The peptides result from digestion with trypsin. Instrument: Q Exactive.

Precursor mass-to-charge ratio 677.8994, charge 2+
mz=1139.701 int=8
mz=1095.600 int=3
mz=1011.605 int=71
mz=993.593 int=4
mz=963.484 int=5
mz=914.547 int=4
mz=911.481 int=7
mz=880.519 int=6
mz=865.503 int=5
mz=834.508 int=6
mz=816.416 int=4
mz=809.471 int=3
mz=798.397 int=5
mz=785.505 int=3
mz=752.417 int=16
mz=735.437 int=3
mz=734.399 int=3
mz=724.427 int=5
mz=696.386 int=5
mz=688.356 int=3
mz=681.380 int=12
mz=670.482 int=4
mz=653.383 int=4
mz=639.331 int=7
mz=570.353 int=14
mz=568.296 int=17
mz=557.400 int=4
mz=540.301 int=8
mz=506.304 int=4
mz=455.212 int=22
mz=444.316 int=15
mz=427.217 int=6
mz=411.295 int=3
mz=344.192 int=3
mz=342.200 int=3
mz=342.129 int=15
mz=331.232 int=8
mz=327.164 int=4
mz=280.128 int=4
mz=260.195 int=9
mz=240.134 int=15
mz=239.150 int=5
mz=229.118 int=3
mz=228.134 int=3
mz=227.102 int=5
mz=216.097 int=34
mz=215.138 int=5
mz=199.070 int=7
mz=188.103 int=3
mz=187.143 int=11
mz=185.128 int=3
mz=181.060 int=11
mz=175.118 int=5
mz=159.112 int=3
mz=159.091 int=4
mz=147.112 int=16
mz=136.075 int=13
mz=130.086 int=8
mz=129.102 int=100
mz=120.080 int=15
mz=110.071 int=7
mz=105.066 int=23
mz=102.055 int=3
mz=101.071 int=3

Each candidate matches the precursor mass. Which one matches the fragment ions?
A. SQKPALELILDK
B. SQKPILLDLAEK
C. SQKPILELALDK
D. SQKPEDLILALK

Option: D; peptide: SQKPEDLILALK.

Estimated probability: 99%
Interpreted peaks:
- Q immonium, 101.071
- E immonium, 102.055
- y_1-18, 129.102
- y_1-17, 130.086
- y_1, 147.112
- a_2, 188.103
- b_2-17, 199.070
- b_2, 216.097
- y_2, 260.195
- b_3-17, 327.164
- y_3, 331.232
- internal PED, 342.129
- internal DLI, 342.200
- b_3, 344.192
- internal LILA, 411.295
- y_4, 444.316
- internal PEDL, 455.212
- y_9^2+, 506.304
- y_5, 557.400
- internal PEDLI, 568.296
- y_10^2+, 570.353
- y_6, 670.482
- internal PEDLIL, 681.380
- y_7, 785.505
- b_7, 798.397
- b_8, 911.481
- y_8, 914.547
- y_9-18, 993.593
- y_9, 1011.605
- b_10, 1095.600
- y_10, 1139.701